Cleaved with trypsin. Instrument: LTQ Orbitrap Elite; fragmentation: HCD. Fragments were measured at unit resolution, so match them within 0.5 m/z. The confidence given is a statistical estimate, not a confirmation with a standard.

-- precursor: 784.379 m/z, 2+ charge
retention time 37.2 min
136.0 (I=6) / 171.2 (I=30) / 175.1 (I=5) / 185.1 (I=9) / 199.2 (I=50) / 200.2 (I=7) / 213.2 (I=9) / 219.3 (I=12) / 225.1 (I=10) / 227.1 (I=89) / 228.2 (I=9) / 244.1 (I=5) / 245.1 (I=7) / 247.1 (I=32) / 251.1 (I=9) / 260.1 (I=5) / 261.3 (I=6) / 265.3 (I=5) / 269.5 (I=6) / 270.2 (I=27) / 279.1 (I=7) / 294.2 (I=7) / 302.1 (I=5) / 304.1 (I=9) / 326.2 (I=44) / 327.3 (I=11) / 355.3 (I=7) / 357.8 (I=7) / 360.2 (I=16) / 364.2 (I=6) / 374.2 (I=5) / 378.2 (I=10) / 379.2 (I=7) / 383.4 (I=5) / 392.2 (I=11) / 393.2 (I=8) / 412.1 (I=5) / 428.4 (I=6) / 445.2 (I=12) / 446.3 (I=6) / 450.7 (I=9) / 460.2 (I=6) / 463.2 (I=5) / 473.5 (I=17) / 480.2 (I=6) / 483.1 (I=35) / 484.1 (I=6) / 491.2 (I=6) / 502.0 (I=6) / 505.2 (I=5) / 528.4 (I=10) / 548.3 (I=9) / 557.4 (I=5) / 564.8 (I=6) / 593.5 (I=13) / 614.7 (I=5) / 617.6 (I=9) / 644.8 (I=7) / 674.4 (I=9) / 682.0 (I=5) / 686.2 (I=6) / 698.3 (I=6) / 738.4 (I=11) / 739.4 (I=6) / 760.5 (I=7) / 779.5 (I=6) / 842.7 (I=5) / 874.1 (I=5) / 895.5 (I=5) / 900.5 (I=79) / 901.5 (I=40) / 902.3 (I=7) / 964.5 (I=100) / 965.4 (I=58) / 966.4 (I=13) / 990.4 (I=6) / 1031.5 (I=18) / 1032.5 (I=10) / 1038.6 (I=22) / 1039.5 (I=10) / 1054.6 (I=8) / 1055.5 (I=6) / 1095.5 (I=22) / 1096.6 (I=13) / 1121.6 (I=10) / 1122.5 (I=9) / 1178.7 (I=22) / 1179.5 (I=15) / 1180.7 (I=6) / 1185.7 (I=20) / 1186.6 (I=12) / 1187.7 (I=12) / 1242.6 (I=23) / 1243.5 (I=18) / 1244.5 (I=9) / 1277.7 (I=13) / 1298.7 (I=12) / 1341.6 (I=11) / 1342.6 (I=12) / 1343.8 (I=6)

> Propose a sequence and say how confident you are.
* IIVFMPEGM[+15.9949]TEER: 99%

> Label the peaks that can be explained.
y1 +R 175.1
y2 +E 304.1
y6 738.4
y8 +PE 964.5
y8 2+ 483.1
y9 +M 1095.5
y9 2+ 548.3
y10 +F 1242.6
y11 +V 1341.6
b2 +II 227.1
b3 +V 326.2
b4 +F 473.5
a2 199.2
y6 isotope 739.4
y8 isotope 965.4
y9 isotope 1096.6
y10 isotope 1243.5

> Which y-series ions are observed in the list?
y1, y2, y6, y8, y9, y10 and y11.

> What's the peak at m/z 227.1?
The ion at m/z 227.1 is b2, corresponding to the first 2 residues (II), charge 1+.

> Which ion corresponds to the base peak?
m/z 964.5 corresponds to y8, i.e. the last 8 residues (PEGMTEER), charge 1+.